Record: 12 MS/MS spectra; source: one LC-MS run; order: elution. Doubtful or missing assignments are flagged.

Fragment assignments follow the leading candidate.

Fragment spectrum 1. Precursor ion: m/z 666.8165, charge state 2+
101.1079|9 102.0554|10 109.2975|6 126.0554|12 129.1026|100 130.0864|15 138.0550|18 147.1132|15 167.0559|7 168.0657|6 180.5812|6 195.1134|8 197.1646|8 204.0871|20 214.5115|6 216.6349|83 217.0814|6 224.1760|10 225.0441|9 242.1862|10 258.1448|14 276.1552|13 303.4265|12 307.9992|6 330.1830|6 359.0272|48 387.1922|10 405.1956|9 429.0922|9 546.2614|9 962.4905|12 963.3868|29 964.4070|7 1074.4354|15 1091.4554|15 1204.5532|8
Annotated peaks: 147.1132: y1 | 276.1552: y2 | 405.1956: y3 | 963.3868: y8 | 1091.4554: y9 | 1204.5532: y10 | 242.1862: b2 | 129.1026: y1-18 | 130.0864: y1-17 | 258.1448: y2-18 | 387.1922: y3-18 | 1074.4354: y9-17 | 224.1760: b2-18 | 101.1079: a1 | 102.0554: E immonium
Peptide matches: {"KLQGENEEEEK": "highly likely"}
Modified residues: none; Mass error: -1.5 ppm

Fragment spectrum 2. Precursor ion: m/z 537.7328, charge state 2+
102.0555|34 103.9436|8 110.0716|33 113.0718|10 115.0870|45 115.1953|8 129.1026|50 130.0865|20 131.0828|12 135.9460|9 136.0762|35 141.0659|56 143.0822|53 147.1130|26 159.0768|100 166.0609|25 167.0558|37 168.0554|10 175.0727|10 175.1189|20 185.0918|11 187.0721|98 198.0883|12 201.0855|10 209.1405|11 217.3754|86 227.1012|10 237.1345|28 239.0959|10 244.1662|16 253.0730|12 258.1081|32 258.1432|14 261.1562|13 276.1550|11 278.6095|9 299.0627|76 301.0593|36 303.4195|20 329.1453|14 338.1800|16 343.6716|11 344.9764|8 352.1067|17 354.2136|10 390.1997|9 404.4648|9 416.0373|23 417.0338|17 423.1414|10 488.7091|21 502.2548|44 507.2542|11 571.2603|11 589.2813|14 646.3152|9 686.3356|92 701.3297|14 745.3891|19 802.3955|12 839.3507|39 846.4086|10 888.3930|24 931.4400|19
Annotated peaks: 147.1130: y1 | 276.1550: y2 | 502.2548: y4 | 589.2813: y5 | 686.3356: y6 | 343.6716: y6^2+ | 888.3930: y8 | 187.0721: b2 | 129.1026: y1-18 | 130.0865: y1-17 | 258.1432: y2-18 | 159.0768: a2 | 102.0555: E immonium
Peptide matches: {"GESDPSPEEK": "highly likely"}
Modified residues: none; Mass error: -0.2 ppm

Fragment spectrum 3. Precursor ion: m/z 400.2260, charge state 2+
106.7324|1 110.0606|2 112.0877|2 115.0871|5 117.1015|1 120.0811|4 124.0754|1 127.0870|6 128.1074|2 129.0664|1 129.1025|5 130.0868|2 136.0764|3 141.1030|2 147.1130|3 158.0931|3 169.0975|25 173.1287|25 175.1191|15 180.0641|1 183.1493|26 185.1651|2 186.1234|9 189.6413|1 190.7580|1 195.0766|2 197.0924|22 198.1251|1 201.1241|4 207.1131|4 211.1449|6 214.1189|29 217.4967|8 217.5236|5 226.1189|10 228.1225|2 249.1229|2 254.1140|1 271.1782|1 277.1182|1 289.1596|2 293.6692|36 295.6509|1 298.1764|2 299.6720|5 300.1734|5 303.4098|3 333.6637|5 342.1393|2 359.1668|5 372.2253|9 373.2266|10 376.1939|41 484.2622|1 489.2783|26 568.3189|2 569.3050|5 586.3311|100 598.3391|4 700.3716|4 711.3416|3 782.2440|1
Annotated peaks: 175.1191: y1 | 289.1596: y2 | 376.1939: y3 | 489.2783: y4 | 586.3311: y5 | 293.6692: y5^2+ | 700.3716: y6 | 214.1189: b2 | 158.0931: y1-17 | 359.1668: y3-17 | 568.3189: y5-18 | 569.3050: y5-17 | 197.0924: b2-17 | 186.1234: a2 | 173.1287: int. IS-28 | 183.1493: int. PI-28 | 201.1241: int. IS | 211.1449: int. PI | 298.1764: int. PIS | 112.0877: R-17 immonium
Peptide matches: {"VNPISNR": "highly likely"}
Modified residues: none; Mass error: +3.3 ppm

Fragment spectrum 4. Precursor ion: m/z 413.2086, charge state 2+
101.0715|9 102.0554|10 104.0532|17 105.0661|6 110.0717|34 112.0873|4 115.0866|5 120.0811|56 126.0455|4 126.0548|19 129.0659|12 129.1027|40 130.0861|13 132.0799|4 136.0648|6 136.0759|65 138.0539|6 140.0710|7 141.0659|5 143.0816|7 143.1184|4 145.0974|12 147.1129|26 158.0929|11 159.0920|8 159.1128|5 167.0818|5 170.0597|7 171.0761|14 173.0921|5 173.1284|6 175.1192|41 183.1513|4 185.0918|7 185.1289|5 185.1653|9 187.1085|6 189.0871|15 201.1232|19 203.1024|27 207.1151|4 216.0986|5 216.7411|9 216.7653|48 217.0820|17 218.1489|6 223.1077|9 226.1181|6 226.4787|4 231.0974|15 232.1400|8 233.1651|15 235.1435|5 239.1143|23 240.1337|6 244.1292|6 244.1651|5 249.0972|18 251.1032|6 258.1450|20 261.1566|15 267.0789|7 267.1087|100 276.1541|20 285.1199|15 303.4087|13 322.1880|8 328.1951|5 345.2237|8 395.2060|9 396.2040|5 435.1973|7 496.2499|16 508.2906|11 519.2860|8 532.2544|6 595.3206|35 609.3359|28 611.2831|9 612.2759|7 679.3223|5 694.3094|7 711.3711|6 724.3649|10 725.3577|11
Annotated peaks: 175.1192: y1 | 232.1400: y2 | 345.2237: y3 | 508.2906: y4 | 609.3359: y5 | 724.3649: y6 | 217.0820: b2 | 158.0929: y1-17 | 328.1951: y3-17 | 189.0871: a2 | 112.0873: R-17 immonium | 136.0759: Y immonium
Peptide matches: {"TDTYIGR": "highly likely"}
Modified residues: none; Mass error: -0.2 ppm

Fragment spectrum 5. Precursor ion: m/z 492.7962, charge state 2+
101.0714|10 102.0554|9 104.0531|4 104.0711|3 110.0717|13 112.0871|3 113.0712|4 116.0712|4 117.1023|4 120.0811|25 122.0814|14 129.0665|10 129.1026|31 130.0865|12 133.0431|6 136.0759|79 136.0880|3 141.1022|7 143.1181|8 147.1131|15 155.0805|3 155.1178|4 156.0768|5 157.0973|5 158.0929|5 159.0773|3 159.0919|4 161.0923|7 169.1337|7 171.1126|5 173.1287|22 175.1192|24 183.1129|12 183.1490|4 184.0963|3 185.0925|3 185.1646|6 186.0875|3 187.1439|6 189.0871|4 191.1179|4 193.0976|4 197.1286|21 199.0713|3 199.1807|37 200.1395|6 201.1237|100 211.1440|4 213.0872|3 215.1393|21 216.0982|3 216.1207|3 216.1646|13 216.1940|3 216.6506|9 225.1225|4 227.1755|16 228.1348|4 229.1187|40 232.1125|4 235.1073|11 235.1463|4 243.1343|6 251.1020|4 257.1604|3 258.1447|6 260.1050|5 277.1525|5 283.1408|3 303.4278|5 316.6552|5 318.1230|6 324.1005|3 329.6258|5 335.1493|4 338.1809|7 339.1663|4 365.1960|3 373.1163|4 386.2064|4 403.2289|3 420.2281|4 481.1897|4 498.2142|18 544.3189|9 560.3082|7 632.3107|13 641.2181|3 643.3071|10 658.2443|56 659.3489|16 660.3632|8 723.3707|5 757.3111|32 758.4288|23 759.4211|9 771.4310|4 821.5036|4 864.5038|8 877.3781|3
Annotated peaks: 147.1131: y1 | 544.3189: y5 | 659.3489: y6 | 227.1755: b2 | 129.1026: y1-18 | 130.0865: y1-17 | 199.1807: a2 | 112.0871: R-17 immonium
Peptide matches: {"ILVDRPSGK": "about even"}

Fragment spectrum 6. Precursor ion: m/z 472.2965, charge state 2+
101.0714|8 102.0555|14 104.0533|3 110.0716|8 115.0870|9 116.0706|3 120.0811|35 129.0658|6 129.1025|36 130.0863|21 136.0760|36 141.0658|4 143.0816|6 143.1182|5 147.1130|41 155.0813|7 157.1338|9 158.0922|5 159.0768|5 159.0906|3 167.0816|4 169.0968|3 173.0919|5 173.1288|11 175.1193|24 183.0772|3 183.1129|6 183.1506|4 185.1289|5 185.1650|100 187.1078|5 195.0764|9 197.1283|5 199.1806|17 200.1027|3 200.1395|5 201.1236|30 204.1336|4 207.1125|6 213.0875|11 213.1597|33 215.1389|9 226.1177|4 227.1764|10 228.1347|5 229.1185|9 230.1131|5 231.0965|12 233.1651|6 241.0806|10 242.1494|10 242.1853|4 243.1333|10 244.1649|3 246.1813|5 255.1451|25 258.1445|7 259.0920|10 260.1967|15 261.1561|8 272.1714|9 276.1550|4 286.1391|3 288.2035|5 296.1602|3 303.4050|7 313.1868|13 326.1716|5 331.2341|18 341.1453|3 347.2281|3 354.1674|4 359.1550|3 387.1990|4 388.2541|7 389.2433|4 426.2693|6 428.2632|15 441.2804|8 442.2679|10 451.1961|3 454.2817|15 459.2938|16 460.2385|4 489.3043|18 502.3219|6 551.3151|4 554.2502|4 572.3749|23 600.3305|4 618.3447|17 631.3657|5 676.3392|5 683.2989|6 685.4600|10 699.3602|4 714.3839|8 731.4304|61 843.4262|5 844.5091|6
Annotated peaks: 147.1130: y1 | 260.1967: y2 | 331.2341: y3 | 388.2541: y4 | 489.3043: y5 | 618.3447: y6 | 731.4304: y7 | 844.5091: y8 | 213.1597: b2 | 129.1025: y1-18 | 130.0863: y1-17 | 242.1853: y2-18 | 600.3305: y6-18 | 185.1650: a2 | 230.1131: int. TGA | 242.1494: int. GAL | 359.1550: int. ETGA | 102.0555: E immonium
Peptide matches: {"VILETGALK": "almost certain"}
Modified residues: none; Mass error: +3.7 ppm

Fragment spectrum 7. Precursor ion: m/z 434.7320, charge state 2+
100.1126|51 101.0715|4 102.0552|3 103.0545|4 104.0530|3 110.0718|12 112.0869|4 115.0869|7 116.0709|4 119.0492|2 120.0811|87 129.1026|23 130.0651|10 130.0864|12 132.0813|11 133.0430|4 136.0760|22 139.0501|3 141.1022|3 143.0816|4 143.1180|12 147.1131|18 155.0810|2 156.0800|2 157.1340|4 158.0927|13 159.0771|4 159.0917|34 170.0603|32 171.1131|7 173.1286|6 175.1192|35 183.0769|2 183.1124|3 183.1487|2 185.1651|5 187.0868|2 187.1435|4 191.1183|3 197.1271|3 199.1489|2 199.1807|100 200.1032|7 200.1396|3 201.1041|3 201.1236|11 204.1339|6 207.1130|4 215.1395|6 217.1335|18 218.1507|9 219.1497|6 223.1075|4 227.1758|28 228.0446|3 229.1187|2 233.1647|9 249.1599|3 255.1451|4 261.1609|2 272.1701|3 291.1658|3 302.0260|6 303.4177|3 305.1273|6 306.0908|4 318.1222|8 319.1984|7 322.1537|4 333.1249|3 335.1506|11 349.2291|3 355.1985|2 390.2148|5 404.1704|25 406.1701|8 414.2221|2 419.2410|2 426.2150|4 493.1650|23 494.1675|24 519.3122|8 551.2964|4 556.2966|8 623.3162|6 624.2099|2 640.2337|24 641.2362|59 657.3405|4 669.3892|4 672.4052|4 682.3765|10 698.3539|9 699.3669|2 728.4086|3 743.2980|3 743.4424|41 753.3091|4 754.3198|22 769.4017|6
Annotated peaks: 147.1131: y1 | 218.1507: y2 | 319.1984: y3 | 519.3122: y5 | 682.3765: y6 | 129.1026: y1-18 | 130.0864: y1-17 | 200.1396: y2-18 | 201.1236: y2-17 | 322.1537: a2 | 426.2150: p-17^2+ | 136.0760: Y immonium | 159.0917: W immonium
Peptide matches: {"WYSLTAK": "highly likely"}
Modified residues: none; Mass error: +0.5 ppm

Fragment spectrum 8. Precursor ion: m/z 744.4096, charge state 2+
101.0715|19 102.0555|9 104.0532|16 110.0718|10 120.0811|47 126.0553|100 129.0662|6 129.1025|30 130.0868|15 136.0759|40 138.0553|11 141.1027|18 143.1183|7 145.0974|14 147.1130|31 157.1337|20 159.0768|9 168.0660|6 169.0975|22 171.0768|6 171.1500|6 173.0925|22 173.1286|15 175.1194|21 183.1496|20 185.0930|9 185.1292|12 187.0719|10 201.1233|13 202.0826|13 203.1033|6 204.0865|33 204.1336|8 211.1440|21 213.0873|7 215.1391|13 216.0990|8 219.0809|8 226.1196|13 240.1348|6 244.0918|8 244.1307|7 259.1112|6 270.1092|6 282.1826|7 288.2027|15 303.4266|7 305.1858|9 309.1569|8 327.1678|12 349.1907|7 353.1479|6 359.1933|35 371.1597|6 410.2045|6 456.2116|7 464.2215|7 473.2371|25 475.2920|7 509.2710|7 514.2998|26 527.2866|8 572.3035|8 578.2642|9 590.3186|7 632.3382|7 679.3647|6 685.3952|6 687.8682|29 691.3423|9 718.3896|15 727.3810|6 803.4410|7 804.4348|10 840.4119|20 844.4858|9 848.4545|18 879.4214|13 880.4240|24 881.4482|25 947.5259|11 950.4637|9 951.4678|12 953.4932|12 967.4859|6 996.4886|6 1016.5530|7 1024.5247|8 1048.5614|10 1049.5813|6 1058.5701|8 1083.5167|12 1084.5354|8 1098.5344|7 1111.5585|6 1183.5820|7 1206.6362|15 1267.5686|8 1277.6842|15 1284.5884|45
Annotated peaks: 147.1130: y1 | 359.1933: y3 | 473.2371: y4 | 572.3035: y5 | 685.3952: y6 | 848.4545: y7 | 947.5259: y8 | 1048.5614: y9 | 1206.6362: y11 | 1277.6842: y12 | 687.8682: y13^2+ | 211.1440: b2 | 282.1826: b3 | 803.4410: b8 | 129.1025: y1-18 | 130.0868: y1-17 | 244.1307: y2-18 | 456.2116: y4-17 | 679.3647: y13-17^2+ | 183.1496: a2 | 226.1196: int. PAG | 327.1678: int. PAGT | 475.2920: int. VYLV | 527.2866: int. PAGTTV | 136.0759: Y immonium
Peptide matches: {"IPAGTTVYLVNPDK": "almost certain"}
Modified residues: none; Mass error: +1.0 ppm

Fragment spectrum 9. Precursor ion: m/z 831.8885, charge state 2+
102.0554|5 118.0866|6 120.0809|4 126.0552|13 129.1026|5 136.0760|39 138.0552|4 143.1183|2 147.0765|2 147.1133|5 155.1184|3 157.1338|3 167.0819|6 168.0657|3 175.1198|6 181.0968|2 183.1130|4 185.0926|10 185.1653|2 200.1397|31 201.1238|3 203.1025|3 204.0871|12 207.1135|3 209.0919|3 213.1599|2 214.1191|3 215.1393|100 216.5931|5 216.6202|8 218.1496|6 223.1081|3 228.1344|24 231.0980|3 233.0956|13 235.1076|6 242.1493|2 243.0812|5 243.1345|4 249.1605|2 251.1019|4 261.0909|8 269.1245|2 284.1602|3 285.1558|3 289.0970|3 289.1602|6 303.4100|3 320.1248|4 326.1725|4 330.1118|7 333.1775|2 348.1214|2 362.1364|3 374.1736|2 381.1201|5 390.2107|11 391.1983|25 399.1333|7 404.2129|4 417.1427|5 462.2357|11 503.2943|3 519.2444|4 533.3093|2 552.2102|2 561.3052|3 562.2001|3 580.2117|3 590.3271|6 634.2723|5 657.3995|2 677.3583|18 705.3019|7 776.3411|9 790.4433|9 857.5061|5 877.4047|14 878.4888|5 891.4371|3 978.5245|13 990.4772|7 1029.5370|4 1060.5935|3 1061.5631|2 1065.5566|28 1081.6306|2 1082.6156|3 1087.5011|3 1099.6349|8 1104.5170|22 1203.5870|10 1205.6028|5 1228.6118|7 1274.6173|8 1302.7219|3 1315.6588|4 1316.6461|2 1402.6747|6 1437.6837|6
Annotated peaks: 175.1198: y1 | 289.1602: y3 | 390.2107: y4 | 503.2943: y5 | 590.3271: y6 | 677.3583: y7 | 790.4433: y8 | 102.0554: a1 | 136.0760: Y immonium
Peptide matches: {"EM(+15.99)SSYSTALSSLTGGR": "highly likely"}
Modified residues: oxidation on M2; Mass error: +3.5 ppm

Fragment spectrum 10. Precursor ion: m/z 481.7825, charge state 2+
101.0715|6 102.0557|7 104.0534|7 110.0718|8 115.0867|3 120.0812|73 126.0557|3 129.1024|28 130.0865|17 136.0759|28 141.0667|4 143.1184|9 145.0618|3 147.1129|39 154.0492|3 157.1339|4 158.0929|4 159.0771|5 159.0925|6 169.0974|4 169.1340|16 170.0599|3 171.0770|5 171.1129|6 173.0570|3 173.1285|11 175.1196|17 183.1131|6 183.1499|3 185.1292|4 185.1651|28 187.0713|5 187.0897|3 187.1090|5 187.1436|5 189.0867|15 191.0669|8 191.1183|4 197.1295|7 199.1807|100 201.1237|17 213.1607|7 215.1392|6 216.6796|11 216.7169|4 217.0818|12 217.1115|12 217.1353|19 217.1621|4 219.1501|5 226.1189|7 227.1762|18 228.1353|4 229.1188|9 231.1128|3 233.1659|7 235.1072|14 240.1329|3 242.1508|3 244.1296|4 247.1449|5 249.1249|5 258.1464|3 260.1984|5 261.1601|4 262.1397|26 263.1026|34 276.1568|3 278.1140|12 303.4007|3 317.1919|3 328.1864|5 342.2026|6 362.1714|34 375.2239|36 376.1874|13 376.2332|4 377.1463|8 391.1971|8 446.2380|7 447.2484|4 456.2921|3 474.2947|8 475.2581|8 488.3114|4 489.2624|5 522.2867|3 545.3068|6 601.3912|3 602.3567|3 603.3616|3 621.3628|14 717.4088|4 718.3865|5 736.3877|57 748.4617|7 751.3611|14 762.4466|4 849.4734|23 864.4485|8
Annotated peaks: 147.1129: y1 | 260.1984: y2 | 474.2947: y4 | 621.3628: y5 | 736.3877: y6 | 849.4734: y7 | 227.1762: b2 | 342.2026: b3 | 129.1024: y1-18 | 130.0865: y1-17 | 199.1807: a2 | 328.1864: int. DVL | 362.1714: int. FDV | 376.1874: int. IDF | 475.2581: int. FDVL | 120.0812: F immonium
Peptide matches: {"LIDFDVLK": "highly likely"}
Modified residues: none; Mass error: +2.1 ppm

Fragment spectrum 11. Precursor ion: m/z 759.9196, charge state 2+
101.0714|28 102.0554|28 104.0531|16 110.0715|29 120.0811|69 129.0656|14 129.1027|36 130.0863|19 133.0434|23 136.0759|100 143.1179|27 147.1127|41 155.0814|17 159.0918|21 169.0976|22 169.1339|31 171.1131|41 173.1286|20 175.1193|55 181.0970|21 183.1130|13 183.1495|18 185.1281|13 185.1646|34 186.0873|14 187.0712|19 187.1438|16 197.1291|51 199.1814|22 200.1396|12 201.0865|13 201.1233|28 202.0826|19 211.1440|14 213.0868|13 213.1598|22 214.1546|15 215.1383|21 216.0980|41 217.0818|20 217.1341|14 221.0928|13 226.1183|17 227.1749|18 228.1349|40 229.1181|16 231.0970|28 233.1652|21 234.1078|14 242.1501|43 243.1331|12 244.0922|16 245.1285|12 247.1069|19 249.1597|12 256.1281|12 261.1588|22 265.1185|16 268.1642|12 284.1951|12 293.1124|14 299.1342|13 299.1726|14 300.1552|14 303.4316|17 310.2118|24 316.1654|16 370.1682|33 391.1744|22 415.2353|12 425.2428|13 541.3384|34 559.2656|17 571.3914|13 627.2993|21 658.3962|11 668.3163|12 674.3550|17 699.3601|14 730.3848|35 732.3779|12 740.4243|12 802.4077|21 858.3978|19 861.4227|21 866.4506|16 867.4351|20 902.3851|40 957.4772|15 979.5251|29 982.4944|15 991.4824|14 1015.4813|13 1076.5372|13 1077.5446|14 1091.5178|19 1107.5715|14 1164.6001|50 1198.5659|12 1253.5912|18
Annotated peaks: 175.1193: y1 | 658.3962: y6 | 979.5251: y9 | 1107.5715: y11 | 1164.6001: y12 | 129.0656: b2 | 242.1501: b3 | 101.0714: a2 | 214.1546: a3 | 102.0554: E immonium | 136.0759: Y immonium
Peptide matches: {"AGIIGGAGYTAGELIR": "highly likely"}
Modified residues: none; Mass error: +2.9 ppm

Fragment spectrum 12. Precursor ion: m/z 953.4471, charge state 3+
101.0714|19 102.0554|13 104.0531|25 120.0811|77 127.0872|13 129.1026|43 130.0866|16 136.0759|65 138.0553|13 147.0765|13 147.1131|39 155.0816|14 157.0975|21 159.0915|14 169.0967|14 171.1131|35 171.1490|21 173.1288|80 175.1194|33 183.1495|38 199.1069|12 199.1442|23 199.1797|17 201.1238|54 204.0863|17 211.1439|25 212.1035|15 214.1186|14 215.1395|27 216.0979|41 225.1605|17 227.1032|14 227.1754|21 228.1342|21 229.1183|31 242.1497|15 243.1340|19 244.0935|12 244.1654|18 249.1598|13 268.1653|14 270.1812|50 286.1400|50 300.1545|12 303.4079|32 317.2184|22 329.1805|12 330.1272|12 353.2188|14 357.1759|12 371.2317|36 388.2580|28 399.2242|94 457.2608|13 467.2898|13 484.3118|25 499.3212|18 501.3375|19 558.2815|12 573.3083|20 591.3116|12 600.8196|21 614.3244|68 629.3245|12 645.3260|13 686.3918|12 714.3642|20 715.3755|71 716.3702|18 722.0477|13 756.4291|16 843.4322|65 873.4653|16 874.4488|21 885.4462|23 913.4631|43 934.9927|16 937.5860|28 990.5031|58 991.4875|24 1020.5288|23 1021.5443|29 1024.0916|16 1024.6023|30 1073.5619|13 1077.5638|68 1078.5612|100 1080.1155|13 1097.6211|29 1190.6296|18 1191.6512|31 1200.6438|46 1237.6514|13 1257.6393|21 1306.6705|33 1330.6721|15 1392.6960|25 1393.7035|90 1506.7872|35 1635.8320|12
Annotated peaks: 175.1194: y1 | 614.3244: y6 | 715.3755: y7 | 843.4322: y8 | 990.5031: y9 | 1200.6438: y11 | 600.8196: y11^2+ | 1257.6393: y12 | 629.3245: y12^2+ | 199.1442: b2 | 270.1812: b3 | 371.2317: b4 | 591.3116: b6 | 353.2188: b4-18 | 573.3083: b6-18 | 171.1490: a2 | 268.1653: int. GPL | 329.1805: int. VATG | 330.1272: int. DVD | 101.0714: Q immonium | 102.0554: E immonium | 104.0531: M immonium | 120.0811: F immonium | 136.0759: Y immonium
Peptide matches: {"VVATGYADC(+57.02)GFDVDMGPLFQTPAEAAR": "highly likely"}
Modified residues: carbamidomethylation on C9; Mass error: +5.0 ppm

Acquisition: Protease for the digest: trypsin. The peptide ions were fragmented by HCD.